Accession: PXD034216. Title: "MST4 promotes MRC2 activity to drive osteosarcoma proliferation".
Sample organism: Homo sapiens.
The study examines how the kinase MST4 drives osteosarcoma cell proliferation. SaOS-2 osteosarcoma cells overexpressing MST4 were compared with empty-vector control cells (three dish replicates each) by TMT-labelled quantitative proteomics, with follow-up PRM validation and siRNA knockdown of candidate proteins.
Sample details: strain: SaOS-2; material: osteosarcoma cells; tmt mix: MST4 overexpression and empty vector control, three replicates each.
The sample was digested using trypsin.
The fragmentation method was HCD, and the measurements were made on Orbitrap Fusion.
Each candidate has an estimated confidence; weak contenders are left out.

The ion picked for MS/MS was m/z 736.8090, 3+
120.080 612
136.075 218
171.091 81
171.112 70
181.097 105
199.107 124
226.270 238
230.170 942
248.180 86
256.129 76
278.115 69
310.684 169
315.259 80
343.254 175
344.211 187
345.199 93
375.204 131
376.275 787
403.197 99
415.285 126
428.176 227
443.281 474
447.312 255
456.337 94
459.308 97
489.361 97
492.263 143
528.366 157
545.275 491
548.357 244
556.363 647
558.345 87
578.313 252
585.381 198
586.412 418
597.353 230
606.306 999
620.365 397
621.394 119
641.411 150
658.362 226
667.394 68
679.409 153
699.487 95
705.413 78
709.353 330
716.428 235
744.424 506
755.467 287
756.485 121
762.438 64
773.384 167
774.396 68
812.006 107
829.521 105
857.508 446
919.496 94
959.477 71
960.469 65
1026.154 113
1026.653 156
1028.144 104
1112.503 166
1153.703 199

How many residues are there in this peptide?
13 amino acid residues.

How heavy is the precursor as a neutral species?
By the relation M = (m/z − 1.00728) × 3, M is 2207.405 Da.

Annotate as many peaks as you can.
376.275: y1+ +K[TMT6plex] | 489.361: y2+ +L | 586.412: y3+ +P | 1153.703: y8+ | 343.254: b1+ +[TMT6plex]-L | 456.337: b2+ +L | 585.381: b3+ +E | 528.366: b5++ +IK[TMT6plex] | 641.411: b7++ +PE | 755.467: b9++ +VE | 812.006: b10++ +L | 315.259: a1+ | 230.170: whole tag

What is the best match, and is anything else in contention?
[TMT6plex]-LLEIK[TMT6plex]PEVELPLK[TMT6plex]
Estimated probability: 99%

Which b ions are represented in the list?
b1, b2, b3, b5, b7, b9 and b10.

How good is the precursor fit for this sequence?
Expected m/z 736.8111; deviation -2.8 ppm.

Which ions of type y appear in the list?
y1, y2, y3 and y8.

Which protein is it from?
Zinc finger protein DPF3 (DPF3, Q92784), residues 95 to 107.